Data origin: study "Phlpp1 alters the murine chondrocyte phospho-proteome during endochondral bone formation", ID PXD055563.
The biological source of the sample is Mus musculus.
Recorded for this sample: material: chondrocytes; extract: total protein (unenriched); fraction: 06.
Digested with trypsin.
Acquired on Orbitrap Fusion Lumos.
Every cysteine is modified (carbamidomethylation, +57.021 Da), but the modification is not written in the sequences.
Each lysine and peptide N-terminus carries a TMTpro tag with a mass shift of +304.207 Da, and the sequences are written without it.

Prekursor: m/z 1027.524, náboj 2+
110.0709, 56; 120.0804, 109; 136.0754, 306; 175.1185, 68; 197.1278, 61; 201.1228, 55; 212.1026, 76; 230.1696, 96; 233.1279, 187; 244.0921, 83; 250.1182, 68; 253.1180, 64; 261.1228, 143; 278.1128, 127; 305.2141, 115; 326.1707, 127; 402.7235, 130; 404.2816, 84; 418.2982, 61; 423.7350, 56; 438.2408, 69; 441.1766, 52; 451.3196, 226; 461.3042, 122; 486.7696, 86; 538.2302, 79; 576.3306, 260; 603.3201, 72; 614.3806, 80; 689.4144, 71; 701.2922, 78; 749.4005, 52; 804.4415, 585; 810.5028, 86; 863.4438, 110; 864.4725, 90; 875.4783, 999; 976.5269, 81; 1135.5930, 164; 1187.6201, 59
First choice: GVDLDAPYYNYIISF
Posterior probability: 98%
Theoretical neutral mass: 2053.0369 Da
Share of listed intensity explained: 65%
Bonds covered: 7 of 14
Protein: Prolow-density lipoprotein receptor-related protein 1 (Lrp1, Q91ZX7)
Residues: 1596-1610
Precursor neutral mass: 2053.033 Da
Cleavage: one end was not made by the enzyme
Order not fixed by the main ion series: G1-V2, P7-Y8, Y9-I13, S14-F15
Peaks accounted for: 120.0804 [Imm-F], 136.0754 [Imm-Y], 201.1228 [internal IS], 233.1279 [internal PY-CO], 250.1182 [internal YN-CO], 253.1180 [y2], 261.1228 [internal PY], 278.1128 [internal YN], 305.2141 [tag ion], 441.1766 [internal YYN], 461.3042 [b2], 538.2302 [internal PYYN], 576.3306 [b3], 689.4144 [b4], 701.2922 [internal PYYNY], 804.4415 [b5], 875.4783 [b6], 1135.5930 [b8]